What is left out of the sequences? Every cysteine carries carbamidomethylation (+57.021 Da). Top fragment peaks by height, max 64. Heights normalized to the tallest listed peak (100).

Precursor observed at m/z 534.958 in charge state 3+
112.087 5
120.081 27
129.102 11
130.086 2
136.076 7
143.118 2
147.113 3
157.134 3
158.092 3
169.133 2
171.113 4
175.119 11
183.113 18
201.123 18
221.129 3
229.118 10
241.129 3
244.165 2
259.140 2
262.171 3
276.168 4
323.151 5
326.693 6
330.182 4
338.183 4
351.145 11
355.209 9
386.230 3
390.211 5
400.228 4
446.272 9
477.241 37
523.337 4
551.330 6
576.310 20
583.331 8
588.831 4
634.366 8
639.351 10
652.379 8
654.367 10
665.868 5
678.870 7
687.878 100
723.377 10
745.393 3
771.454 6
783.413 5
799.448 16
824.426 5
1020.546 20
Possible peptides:
1. LDPTRPVTFVSNTR (prob. 0.99)
Share of listed intensity explained: 66%; Protein match: Beta-glucuronidase (Gusb, P06760); Organism: Rattus norvegicus; Measured neutral mass: 1601.852 Da
Identified fragments:
175.119	y1 +R
276.168	y2 +T
390.211	y3 +N
477.241	y4 +S
576.310	y5 +V
723.377	y6 +F
824.426	y7 +T
1020.546	y9 +PV
588.831	y10++ +R
639.351	y11++ +T
687.878	y12++ +P
745.393	y13++ +D
229.118	b2 +LD
158.092	y1-NH3
259.140	y2-NH3
678.870	y12-H2O++
201.123	a2
355.209	int. PTR
551.330	int. PTRPV
652.379	int. PTRPVT
112.087	imm(R-NH3)
120.081	imm(F)

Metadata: This sample is of Rattus norvegicus origin. Scent marks, urine or clitoral gland extracts diluted in 25 mM ammonium bicarbonate, in-solution trypsin digestion; nanoLC C18 (50 cm) 3-40% acetonitrile gradient, Q Exactive or Q Exactive HF, DDA top-10 HCD, label-free quantification. Cleaved with trypsin.